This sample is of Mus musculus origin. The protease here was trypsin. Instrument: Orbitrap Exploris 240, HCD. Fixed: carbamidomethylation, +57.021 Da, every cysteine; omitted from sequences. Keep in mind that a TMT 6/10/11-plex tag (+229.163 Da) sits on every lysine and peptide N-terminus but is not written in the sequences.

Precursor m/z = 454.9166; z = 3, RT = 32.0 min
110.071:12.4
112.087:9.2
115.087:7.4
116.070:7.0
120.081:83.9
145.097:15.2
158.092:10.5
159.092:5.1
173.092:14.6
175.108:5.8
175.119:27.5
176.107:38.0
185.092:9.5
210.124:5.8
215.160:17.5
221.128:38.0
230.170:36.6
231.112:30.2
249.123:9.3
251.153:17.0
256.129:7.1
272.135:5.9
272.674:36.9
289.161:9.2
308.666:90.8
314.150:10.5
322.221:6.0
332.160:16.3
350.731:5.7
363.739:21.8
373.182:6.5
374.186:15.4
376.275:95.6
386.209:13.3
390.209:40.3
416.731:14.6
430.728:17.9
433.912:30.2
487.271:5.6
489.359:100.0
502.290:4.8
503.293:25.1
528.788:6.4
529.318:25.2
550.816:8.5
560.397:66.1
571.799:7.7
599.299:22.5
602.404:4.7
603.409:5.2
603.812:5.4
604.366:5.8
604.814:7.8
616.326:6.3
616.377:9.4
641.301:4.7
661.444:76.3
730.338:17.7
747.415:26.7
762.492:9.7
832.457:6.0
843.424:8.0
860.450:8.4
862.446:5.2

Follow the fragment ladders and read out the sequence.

At charge 3+, a precursor m/z of 454.9166 gives a neutral mass of 1361.728 Da.

Here is the y series, read from the C-terminus and starting from water plus a proton (19.018):
y1 175.119: +156.101 = R
y ion 289.161: +114.042 = maybe N, or G + G
y ion 390.209: +101.048 = T
y ion 503.293: +113.084 = L/I
y ion 616.377: +113.084 = L/I
y ion 747.415: +131.038 = M
y ion 862.446: +115.031 = D
MH+ minus the last y ion: 500.29 = perhaps D + R, after taking off the terminal +229.16 (order unknown)

b series, N-terminal end first, starting from the mass of a proton (1.007):
b ion 616.326: +615.319 = an unresolved gap
b ion 860.450: +244.124 = perhaps F + P, or L/I + M (order unknown)

Combined: {500.29}DMLLT{114.042}R. These steps give only the mass of each gap. L stands for leucine or isoleucine, which have the same mass.

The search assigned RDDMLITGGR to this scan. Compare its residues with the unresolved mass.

[+229.1629]-RD weighs 500.291, for the gap of 500.29.
GG weighs 114.043, for the gap of 114.042.
Whole peptide: calculated 1361.729 Da, measured 1361.728.

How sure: 99%
Peaks accounted for: Imm-R-NH3 at 112.09; y1-NH3 at 158.09; y1 at 175.12; tag ion at 230.17; b2 2+ at 251.15; y3-NH3 at 272.14; y3 at 289.16; b3 2+ at 308.67; y4-NH3 at 373.18; b4 2+ at 374.19; y4 at 390.21; b5 2+ at 430.73; b6 2+ at 487.27; y5 at 503.29; b7-H2O 2+ at 528.79; b3-NH3 at 599.30; b3 at 616.33; y6 at 616.38; b4-NH3 at 730.34; y7 at 747.42; a5 at 832.46; b5-NH3 at 843.42; b5 at 860.45; y8 at 862.45